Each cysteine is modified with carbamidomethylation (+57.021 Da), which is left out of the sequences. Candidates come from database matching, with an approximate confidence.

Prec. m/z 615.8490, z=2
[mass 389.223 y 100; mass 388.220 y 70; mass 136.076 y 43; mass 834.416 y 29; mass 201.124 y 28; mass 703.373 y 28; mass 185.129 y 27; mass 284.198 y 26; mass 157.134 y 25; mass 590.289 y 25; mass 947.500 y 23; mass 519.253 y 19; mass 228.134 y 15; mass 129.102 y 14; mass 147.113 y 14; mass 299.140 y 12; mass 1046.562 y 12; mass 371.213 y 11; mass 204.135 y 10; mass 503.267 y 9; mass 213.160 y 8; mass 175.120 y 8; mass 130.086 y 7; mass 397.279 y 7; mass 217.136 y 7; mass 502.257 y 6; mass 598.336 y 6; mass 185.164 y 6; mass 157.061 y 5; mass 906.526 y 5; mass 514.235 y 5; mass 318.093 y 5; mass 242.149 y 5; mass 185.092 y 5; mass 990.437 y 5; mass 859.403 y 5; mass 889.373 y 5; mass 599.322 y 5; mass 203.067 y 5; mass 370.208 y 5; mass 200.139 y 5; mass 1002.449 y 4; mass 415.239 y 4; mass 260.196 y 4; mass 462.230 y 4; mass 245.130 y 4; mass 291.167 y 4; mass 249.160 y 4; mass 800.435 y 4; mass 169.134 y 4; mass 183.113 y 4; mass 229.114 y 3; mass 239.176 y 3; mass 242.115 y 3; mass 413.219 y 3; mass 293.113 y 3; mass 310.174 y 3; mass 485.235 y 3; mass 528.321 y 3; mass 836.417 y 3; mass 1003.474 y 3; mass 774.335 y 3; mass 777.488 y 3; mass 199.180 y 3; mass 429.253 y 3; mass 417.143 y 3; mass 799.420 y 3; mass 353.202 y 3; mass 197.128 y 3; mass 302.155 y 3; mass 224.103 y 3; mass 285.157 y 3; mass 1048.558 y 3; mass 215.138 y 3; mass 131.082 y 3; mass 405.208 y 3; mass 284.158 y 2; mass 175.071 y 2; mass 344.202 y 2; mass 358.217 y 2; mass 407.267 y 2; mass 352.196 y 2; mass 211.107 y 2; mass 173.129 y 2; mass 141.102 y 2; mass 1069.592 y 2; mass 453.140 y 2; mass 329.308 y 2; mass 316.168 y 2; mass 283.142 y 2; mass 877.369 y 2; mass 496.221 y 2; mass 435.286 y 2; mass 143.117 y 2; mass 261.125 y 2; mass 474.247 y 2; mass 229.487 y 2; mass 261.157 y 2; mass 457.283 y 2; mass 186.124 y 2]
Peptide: AIVLMLAGGTER, 99%
Modifications: none | Precursor mass error: +2.6 ppm | Matched intensity: 31%
Identified fragments: 157.134 [a2], 175.120 [y1], 185.129 [b2], 242.149 [int(LAG)], 284.198 [b3], 316.168 [int(MLA)], 344.202 [int(VLM)], 352.196 [y7^2], 358.217 [int(LML)], 397.279 [b4], 405.208 [y3], 429.253 [int(LMLA)], 457.283 [int(IVLM)], 462.230 [y4], 474.247 [y9^2], 519.253 [y5], 528.321 [b5], 590.289 [y6], 703.373 [y7], 834.416 [y8], 947.500 [y9], 1046.562 [y10]

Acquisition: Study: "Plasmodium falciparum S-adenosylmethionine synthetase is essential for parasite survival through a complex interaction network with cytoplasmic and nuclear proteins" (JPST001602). Enzyme: trypsin. Fragmentation | HCD.